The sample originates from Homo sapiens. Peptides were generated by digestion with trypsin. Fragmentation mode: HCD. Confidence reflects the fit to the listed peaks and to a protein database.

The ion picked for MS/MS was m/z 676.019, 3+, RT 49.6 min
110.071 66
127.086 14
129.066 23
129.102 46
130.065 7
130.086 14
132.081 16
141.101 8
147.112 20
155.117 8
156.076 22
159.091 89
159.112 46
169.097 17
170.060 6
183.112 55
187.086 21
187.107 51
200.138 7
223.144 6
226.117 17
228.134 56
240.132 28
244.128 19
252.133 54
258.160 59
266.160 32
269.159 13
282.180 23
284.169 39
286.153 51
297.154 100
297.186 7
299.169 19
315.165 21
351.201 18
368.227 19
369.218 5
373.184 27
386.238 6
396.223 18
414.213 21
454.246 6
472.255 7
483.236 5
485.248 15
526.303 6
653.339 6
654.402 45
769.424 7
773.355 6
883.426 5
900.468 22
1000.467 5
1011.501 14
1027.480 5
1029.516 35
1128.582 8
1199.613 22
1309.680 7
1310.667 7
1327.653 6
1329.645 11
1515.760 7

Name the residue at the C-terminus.
K, that is, lysine.

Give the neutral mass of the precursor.
Evaluating 3 × (m/z − 1.00728) gives 2025.035 Da.

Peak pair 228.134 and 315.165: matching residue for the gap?
The observed gap, 87.031, agrees with the residue mass of serine (S), 87.032.

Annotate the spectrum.
147.11 y(1)
284.17 y(2)
654.40 y(5)
769.42 y(6)
900.47 y(7)
1029.52 y(8)
1128.58 y(9)
1199.61 y(10)
129.07 b(2)
228.13 b(3)
315.17 b(4)
129.10 y(1)-H2O
130.09 y(1)-NH3
266.16 y(2)-H2O
1011.50 y(8)-H2O
297.15 b(4)-H2O
396.22 b(5)-H2O
200.14 a(3)
159.11 internal VS-CO
169.10 internal VS-H2O
187.11 internal VS
226.12 internal GVS-H2O
244.13 internal GVS
258.16 internal VW-CO
286.15 internal VW
299.17 internal VQA
373.18 internal SVW
414.21 internal WVQ
472.26 internal VSVW
485.25 internal WVQA
110.07 H immonium
159.09 W immonium

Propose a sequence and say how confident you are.
AGVSVWVQAVEMDRTLHK [0.99]

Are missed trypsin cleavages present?
Missed cleavage count: 1; located after R14.

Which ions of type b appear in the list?
b2, b3 and b4.

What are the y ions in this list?
y1, y2, y5, y6, y7, y8, y9 and y10.

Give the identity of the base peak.
m/z 297.154 is due to b(4)-H2O, that is, the first 4 residues (AGVS), charge 1+ after loss of water.